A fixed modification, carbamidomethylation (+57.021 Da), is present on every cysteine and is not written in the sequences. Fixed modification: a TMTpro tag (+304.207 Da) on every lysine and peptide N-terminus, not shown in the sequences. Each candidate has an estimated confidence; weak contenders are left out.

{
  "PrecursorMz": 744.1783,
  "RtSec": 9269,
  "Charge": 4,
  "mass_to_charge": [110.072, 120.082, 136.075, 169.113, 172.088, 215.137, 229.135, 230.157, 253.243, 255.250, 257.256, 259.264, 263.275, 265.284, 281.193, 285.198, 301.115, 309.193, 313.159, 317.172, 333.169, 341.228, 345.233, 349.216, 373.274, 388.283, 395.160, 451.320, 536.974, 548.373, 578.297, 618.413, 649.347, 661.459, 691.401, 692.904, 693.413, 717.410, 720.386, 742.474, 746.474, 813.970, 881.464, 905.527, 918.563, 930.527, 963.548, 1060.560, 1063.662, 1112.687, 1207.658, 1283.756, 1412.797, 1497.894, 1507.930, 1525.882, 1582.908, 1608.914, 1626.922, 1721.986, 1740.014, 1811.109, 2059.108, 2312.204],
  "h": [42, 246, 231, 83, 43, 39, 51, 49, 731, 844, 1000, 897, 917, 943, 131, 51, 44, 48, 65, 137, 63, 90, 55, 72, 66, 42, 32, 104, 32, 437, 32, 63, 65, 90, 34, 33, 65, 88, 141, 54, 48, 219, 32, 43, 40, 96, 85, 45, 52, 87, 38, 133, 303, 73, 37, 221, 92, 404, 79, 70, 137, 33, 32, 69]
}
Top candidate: KFLDGNELTLADCNLLPK
Estimated probability: 0.98
Alternative assignments: none
PTMs: only the fixed ones | Calculated mass: 2972.6827 Da | Mass error: +0.5 ppm | Explained intensity: 25% | Bonds covered: 10 of 17 | Residues whose order the peaks leave open: K1-D4, G5-N6, A11-D12, C13-L15
Fragment ions: y1 = 451.32 | y2 = 548.37 | y3 = 661.46 | b4 = 1112.69 | b6 = 1283.76 | b7 = 1412.80 | b8 = 1525.88 | b9 = 1626.92 | b9^2 = 813.97 | b10 = 1740.01 | b12^2 = 963.55 | b9-H2O = 1608.91 | b10-H2O = 1721.99 | a8 = 1497.89 | internal-GNE = 301.12 | imm(F) = 120.08

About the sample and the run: Species of origin: Cricetulus griseus. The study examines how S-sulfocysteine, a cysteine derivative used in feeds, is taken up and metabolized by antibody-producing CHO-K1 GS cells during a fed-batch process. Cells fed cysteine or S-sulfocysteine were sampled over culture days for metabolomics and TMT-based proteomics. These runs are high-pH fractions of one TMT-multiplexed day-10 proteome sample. Experimental condition: run type: fraction series; strain: CHO-K1 GS; material: cells; extract: tryptic peptides, high pH reversed-phase fraction; fraction: fraction 3. For digestion, trypsin was used. Acquisition instrument: timsTOF Pro.